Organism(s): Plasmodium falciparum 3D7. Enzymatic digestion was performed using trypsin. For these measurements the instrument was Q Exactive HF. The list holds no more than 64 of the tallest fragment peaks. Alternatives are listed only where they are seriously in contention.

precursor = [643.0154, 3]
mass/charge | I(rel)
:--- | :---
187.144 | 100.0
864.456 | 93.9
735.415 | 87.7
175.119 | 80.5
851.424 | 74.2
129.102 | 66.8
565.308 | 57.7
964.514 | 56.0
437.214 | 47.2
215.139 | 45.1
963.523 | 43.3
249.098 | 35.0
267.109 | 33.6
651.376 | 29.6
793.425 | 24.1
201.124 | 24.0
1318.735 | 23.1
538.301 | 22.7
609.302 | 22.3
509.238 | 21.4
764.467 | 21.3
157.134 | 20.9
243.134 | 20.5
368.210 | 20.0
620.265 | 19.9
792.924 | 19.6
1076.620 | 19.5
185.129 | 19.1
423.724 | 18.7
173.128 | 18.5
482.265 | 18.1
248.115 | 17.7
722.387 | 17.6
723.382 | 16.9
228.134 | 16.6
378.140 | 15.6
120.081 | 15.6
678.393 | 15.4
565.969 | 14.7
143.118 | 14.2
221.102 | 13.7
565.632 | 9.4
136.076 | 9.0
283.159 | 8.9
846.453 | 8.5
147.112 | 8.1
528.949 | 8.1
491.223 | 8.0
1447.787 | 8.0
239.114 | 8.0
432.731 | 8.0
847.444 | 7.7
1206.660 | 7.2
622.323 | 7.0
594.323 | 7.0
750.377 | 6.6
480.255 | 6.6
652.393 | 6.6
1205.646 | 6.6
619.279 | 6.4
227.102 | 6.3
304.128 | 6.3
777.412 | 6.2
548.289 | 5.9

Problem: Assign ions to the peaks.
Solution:
| m/z | ion |
|---|---|
| 175.119 | y1 |
| 437.214 | y3 |
| 565.308 | y4 |
| 283.159 | y4++ |
| 678.393 | y5 |
| 735.415 | y6 |
| 368.210 | y6++ |
| 864.456 | y7 |
| 432.731 | y7++ |
| 963.523 | y8 |
| 482.265 | y8++ |
| 1076.620 | y9 |
| 1205.646 | y10 |
| 1318.735 | y11 |
| 1447.787 | y12 |
| 792.924 | y13++ |
| 528.949 | y13+++ |
| 215.139 | b2 |
| 480.255 | b4 |
| 609.302 | b5 |
| 722.387 | b6 |
| 851.424 | b7 |
| 964.514 | b8 |
| 548.289 | y4-NH3 |
| 846.453 | y7-H2O |
| 423.724 | y7-H2O++ |
| 594.323 | y10-H2O++ |
| 187.144 | a2 |
| 239.114 | int(HE-CO) |
| 243.134 | int(EL) |
| 249.098 | int(HE-H2O) |
| 267.109 | int(HE) |
| 509.238 | int(HELE) |
| 120.081 | F immonium |
| 793.425 | y13++ 13C |

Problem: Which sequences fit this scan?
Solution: TLQHELEIVEGIKFDR
Confidence: 99%
Runners-up: none in contention